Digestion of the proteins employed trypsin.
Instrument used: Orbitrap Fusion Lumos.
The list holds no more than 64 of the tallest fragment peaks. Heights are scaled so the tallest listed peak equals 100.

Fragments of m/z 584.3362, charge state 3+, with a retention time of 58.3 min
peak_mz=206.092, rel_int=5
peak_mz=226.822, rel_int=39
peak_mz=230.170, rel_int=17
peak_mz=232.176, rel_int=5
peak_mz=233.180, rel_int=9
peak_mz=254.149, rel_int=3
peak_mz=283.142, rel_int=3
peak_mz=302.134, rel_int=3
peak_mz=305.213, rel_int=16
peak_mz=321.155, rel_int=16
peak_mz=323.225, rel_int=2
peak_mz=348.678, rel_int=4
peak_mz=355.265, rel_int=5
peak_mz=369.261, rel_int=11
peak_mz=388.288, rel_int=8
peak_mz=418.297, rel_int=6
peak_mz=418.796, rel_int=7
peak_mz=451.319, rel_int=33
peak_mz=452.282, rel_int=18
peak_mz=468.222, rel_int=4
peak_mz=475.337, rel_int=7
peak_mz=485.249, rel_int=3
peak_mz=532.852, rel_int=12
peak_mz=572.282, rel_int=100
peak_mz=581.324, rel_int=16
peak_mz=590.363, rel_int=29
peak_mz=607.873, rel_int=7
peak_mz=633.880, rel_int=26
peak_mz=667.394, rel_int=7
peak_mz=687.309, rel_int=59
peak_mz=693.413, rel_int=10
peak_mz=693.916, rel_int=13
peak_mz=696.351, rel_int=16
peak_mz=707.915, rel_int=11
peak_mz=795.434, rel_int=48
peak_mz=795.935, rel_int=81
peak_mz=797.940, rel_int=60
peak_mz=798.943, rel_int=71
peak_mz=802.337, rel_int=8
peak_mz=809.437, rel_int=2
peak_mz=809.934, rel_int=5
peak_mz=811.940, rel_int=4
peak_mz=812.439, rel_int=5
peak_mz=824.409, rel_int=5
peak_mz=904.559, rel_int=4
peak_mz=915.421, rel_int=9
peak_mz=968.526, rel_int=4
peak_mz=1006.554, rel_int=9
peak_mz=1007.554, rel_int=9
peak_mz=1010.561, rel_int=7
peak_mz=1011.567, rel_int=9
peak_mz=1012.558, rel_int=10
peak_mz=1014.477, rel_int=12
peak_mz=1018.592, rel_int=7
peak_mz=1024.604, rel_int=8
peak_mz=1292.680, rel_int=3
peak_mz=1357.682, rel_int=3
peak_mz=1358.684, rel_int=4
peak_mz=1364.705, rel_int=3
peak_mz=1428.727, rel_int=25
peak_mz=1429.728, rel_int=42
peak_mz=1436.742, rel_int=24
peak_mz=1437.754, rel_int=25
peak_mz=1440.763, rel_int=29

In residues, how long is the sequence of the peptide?
Number of residues: 9.

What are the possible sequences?
[TMTpro]-K[TMTpro]VIDDSFYR, probability 99%

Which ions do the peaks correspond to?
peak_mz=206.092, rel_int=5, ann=n/a
peak_mz=226.822, rel_int=39, ann=n/a
peak_mz=230.170, rel_int=17, ann=n/a
peak_mz=232.176, rel_int=5, ann=n/a
peak_mz=233.180, rel_int=9, ann=n/a
peak_mz=254.149, rel_int=3, ann=n/a
peak_mz=283.142, rel_int=3, ann=n/a
peak_mz=302.134, rel_int=3, ann=n/a
peak_mz=305.213, rel_int=16, ann=intact tag
peak_mz=321.155, rel_int=16, ann=y2-NH3
peak_mz=323.225, rel_int=2, ann=n/a
peak_mz=348.678, rel_int=4, ann=n/a
peak_mz=355.265, rel_int=5, ann=n/a
peak_mz=369.261, rel_int=11, ann=b1++
peak_mz=388.288, rel_int=8, ann=n/a
peak_mz=418.297, rel_int=6, ann=n/a
peak_mz=418.796, rel_int=7, ann=b2++
peak_mz=451.319, rel_int=33, ann=n/a
peak_mz=452.282, rel_int=18, ann=n/a
peak_mz=468.222, rel_int=4, ann=y3-NH3
peak_mz=475.337, rel_int=7, ann=b3++
peak_mz=485.249, rel_int=3, ann=y3
peak_mz=532.852, rel_int=12, ann=b4++
peak_mz=572.282, rel_int=100, ann=y4
peak_mz=581.324, rel_int=16, ann=n/a
peak_mz=590.363, rel_int=29, ann=b5++
peak_mz=607.873, rel_int=7, ann=n/a
peak_mz=633.880, rel_int=26, ann=b6++
peak_mz=667.394, rel_int=7, ann=n/a
peak_mz=687.309, rel_int=59, ann=y5
peak_mz=693.413, rel_int=10, ann=n/a
peak_mz=693.916, rel_int=13, ann=n/a
peak_mz=696.351, rel_int=16, ann=n/a
peak_mz=707.915, rel_int=11, ann=n/a
peak_mz=795.434, rel_int=48, ann=n/a
peak_mz=795.935, rel_int=81, ann=n/a
peak_mz=797.940, rel_int=60, ann=n/a
peak_mz=798.943, rel_int=71, ann=n/a
peak_mz=802.337, rel_int=8, ann=y6
peak_mz=809.437, rel_int=2, ann=n/a
peak_mz=809.934, rel_int=5, ann=n/a
peak_mz=811.940, rel_int=4, ann=n/a
peak_mz=812.439, rel_int=5, ann=n/a
peak_mz=824.409, rel_int=5, ann=n/a
peak_mz=904.559, rel_int=4, ann=n/a
peak_mz=915.421, rel_int=9, ann=y7
peak_mz=968.526, rel_int=4, ann=n/a
peak_mz=1006.554, rel_int=9, ann=n/a
peak_mz=1007.554, rel_int=9, ann=n/a
peak_mz=1010.561, rel_int=7, ann=n/a
peak_mz=1011.567, rel_int=9, ann=n/a
peak_mz=1012.558, rel_int=10, ann=n/a
peak_mz=1014.477, rel_int=12, ann=n/a
peak_mz=1018.592, rel_int=7, ann=n/a
peak_mz=1024.604, rel_int=8, ann=n/a
peak_mz=1292.680, rel_int=3, ann=n/a
peak_mz=1357.682, rel_int=3, ann=n/a
peak_mz=1358.684, rel_int=4, ann=n/a
peak_mz=1364.705, rel_int=3, ann=n/a
peak_mz=1428.727, rel_int=25, ann=n/a
peak_mz=1429.728, rel_int=42, ann=n/a
peak_mz=1436.742, rel_int=24, ann=n/a
peak_mz=1437.754, rel_int=25, ann=n/a
peak_mz=1440.763, rel_int=29, ann=n/a

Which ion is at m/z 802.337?
The peak at m/z 802.337 belongs to y6, i.e. the last 6 residues (DDSFYR), charge 1+.

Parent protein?
ABC-type lipoprotein transporter, permease protein (lolC2, Q6MIJ1), residues 193 to 201.

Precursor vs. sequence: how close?
Using the theoretical m/z of 584.3376, one obtains an error of -2.5 ppm.

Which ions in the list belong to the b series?
b1, b2, b3, b4, b5 and b6.